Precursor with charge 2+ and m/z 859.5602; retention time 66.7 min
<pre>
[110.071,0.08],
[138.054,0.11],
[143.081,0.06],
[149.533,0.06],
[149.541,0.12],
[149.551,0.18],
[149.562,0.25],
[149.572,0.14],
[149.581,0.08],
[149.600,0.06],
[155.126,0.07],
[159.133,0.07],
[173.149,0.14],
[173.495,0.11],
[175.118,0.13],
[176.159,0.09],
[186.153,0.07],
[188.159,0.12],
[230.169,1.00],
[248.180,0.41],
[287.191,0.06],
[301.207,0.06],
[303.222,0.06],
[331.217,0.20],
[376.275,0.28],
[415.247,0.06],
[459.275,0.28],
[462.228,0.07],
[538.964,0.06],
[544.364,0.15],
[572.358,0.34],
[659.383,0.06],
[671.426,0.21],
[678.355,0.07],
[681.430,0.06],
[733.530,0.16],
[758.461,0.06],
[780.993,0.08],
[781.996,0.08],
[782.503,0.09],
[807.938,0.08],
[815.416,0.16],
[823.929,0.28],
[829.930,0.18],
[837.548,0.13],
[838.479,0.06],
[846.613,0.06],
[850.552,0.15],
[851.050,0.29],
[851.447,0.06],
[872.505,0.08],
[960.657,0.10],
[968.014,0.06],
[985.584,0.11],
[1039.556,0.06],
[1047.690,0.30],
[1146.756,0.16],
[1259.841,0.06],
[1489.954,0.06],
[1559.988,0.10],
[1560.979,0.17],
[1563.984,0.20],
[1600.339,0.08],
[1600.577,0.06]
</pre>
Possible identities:
1) (tmt)-TQLVSNLK(tmt)K(tmt) | 99%
Bond coverage: 8 of 8
Precursor neutral mass: 1717.106 Da
Order not shown by the fragments: none
Matched peaks:
<pre>
[110.071,0.08] ?,
[138.054,0.11] ?,
[143.081,0.06] ?,
[149.533,0.06] ?,
[149.541,0.12] ?,
[149.551,0.18] ?,
[149.562,0.25] ?,
[149.572,0.14] ?,
[149.581,0.08] ?,
[149.600,0.06] ?,
[155.126,0.07] ?,
[159.133,0.07] ?,
[173.149,0.14] ?,
[173.495,0.11] ?,
[175.118,0.13] ?,
[176.159,0.09] ?,
[186.153,0.07] ?,
[188.159,0.12] ?,
[230.169,1.00] cleaved tag,
[248.180,0.41] ?,
[287.191,0.06] ?,
[301.207,0.06] ?,
[303.222,0.06] a1,
[331.217,0.20] b1,
[376.275,0.28] y1,
[415.247,0.06] ?,
[459.275,0.28] b2,
[462.228,0.07] ?,
[538.964,0.06] ?,
[544.364,0.15] a3,
[572.358,0.34] b3,
[659.383,0.06] ?,
[671.426,0.21] b4,
[678.355,0.07] ?,
[681.430,0.06] ?,
[733.530,0.16] y2,
[758.461,0.06] b5,
[780.993,0.08] ?,
[781.996,0.08] ?,
[782.503,0.09] ?,
[807.938,0.08] ?,
[815.416,0.16] ?,
[823.929,0.28] ?,
[829.930,0.18] ?,
[837.548,0.13] ?,
[838.479,0.06] ?,
[846.613,0.06] y3,
[850.552,0.15] parent-H2O++,
[851.050,0.29] parent-NH3++,
[851.447,0.06] ?,
[872.505,0.08] b6,
[960.657,0.10] y4,
[968.014,0.06] ?,
[985.584,0.11] b7,
[1039.556,0.06] ?,
[1047.690,0.30] y5,
[1146.756,0.16] y6,
[1259.841,0.06] y7,
[1489.954,0.06] ?,
[1559.988,0.10] ?,
[1560.979,0.17] ?,
[1563.984,0.20] ?,
[1600.339,0.08] ?,
[1600.577,0.06] ?
</pre>

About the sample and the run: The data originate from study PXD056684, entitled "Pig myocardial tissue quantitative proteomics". The sample analysed here came from Sus scrofa domesticus. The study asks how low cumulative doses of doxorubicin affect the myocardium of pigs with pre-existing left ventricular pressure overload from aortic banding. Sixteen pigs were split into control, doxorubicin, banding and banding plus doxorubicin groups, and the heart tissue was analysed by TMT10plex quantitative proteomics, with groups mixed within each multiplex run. Myocardial proteins were digested with trypsin on 30K filters and labelled with TMT10plex. Peptides were separated on a 50 cm C18 nano-column with a 300 min gradient and analysed on an Orbitrap Fusion by DDA with HCD fragmentation. The sample was digested using trypsin. MS instrument: Orbitrap Fusion | fragmentation: HCD.